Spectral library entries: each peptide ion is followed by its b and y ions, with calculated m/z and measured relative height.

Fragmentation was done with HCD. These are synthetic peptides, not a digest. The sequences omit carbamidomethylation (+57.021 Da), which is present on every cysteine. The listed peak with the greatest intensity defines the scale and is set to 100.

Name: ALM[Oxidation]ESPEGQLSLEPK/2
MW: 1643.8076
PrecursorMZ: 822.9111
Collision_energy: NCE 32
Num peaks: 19
147.113 29 y1
185.128 20 b2
244.166 65 y2
332.164 24 b3
373.208 6 y3
461.206 8 b4
486.292 8 y4
548.238 11 b5
549.295 3 y10 2+
573.324 20 y5
592.812 3 y11 2+
686.408 13 y6
730.851 7 y13 2+
871.488 16 y8
1000.531 6 y9
1097.584 100 y10
1184.616 29 y11
1313.658 17 y12
1460.694 3 y13

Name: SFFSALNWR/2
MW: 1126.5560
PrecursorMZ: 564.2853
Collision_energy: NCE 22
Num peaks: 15
175.119 4 y1
235.108 92 b2
361.198 9 y2
382.176 24 b3
447.235 64 y7 2+
469.208 8 b4
475.241 25 y3
520.769 4 y8 2+
540.245 6 b5
588.325 41 y4
653.329 4 b6
659.362 38 y5
746.394 82 y6
767.372 2 b7
893.463 100 y7

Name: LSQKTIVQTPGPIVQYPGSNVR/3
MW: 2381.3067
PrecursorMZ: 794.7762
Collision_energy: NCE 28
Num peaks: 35
175.119 6 y1
201.123 5 b2
315.172 13 y6 2+
329.182 4 b3
396.704 4 y7 2+
449.771 2 b8 2+
460.733 2 y8 2+
475.262 2 y4
500.295 2 b9 2+
532.284 7 y5
558.325 5 b5
577.332 2 b11 2+
615.336 20 y11 2+
629.337 100 y6
643.846 3 y12 2+
671.409 14 b6
682.401 5 b13 2+
692.373 68 y13 2+
731.935 2 b14 2+
742.896 18 y14 2+
770.477 15 b7
792.400 50 y7
795.964 2 b15 2+
856.460 3 y16 2+
877.496 2 b16 2+
898.536 12 b8
920.458 53 y8
999.583 27 b9
1019.527 38 y9
1132.611 5 y10
1153.658 8 b11
1229.664 10 y11
1286.685 11 y12
1383.738 16 y13
1462.863 3 b14

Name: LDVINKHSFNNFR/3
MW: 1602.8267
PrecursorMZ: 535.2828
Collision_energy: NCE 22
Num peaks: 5
229.118 40 b2
582.289 40 y9 2+
638.831 100 y10 2+
688.365 100 y11 2+
745.879 80 y12 2+

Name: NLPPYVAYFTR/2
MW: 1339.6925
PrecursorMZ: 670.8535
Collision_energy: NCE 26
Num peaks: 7
228.134 3 b2
325.187 2 b3
508.764 4 y8 2+
557.290 100 y9 2+
657.336 1 y5
1016.520 6 y8
1113.573 13 y9

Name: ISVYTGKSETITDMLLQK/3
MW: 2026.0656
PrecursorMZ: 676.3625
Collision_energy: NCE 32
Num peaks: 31
147.113 61 y1
201.123 100 b2
275.171 48 y2
300.192 10 b3
374.207 10 y6 2+
388.255 48 y3
424.731 6 y7 2+
501.340 19 y4
533.774 6 b10 2+
590.316 6 b11 2+
632.380 45 y5
698.354 6 b13 2+
703.882 6 y12 2+
732.392 29 y13 2+
747.407 39 y6
749.419 6 b7
782.916 32 y14 2+
820.416 6 b15 2+
848.455 90 y7
864.448 48 y15 2+
913.982 19 y16 2+
957.498 48 y17 2+
961.539 23 y8
965.494 16 b9
1062.586 16 y9
1066.542 16 b10
1191.629 13 y10
1278.661 32 y11
1280.673 10 b12
1463.777 6 y13
1564.825 6 y14

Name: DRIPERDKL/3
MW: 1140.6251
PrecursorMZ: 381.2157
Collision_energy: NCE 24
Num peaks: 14
132.102 21 y1
260.197 4 y2
266.166 7 y4 2+
272.135 11 b2
379.214 11 y6 2+
384.212 9 b6 2+
385.219 20 b3
435.756 3 y7 2+
441.725 50 b7 2+
505.773 100 b8 2+
531.325 3 y4
611.315 7 b5
660.367 2 y5
757.420 6 y6